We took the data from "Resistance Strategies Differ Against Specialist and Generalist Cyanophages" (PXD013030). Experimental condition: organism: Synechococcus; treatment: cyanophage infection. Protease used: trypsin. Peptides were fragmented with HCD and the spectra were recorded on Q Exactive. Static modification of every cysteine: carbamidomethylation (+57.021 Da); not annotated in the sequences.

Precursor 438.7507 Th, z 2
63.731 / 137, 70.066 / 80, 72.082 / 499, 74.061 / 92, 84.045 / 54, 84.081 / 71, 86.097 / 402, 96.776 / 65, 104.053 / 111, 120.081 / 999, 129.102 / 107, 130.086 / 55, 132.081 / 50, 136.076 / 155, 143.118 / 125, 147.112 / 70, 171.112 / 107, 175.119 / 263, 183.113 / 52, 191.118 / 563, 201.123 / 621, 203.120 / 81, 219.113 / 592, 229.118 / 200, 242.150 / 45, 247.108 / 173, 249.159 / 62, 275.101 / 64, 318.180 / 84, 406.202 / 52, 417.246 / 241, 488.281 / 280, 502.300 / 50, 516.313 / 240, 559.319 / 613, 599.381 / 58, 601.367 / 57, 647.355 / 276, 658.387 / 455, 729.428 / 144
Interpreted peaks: 72.082 -> immonium V, 84.045 -> immonium E-H2O, 86.097 -> immonium L/I, 120.081 -> immonium F, 143.118 -> internal AV-CO, 171.112 -> internal AV, 175.119 -> y1, 191.118 -> a2, 219.113 -> b2, 242.150 -> internal AVA, 318.180 -> b3, 417.246 -> y3, 488.281 -> y4, 559.319 -> y5, 658.387 -> y6, 729.428 -> y7
Proposed sequence: FAVAALER
Confidence: 99%
Other contenders: none
Modified residues: none; Formula: C40H65N11O11; Error: +0.4 ppm; Share of listed intensity explained: 65%; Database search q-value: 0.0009